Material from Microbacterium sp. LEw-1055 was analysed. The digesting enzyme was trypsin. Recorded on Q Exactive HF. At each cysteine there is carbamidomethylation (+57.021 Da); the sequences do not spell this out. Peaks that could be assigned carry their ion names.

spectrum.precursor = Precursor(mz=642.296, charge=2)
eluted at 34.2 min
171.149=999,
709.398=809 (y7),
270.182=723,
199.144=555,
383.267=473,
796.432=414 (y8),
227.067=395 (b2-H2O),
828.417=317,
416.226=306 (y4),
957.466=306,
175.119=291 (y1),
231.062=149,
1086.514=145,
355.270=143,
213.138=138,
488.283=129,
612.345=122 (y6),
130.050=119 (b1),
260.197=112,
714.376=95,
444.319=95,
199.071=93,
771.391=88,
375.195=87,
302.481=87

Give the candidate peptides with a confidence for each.
(ac)-SDDQSPPVSGPR - 99%
Likely also present: VVEEGGPELAER/2 at m/z 642.83, with 199.144 = b2, 488.283 = y4, 714.376 = y6, 828.417 = y8, 957.466 = y9, 1086.514 = y10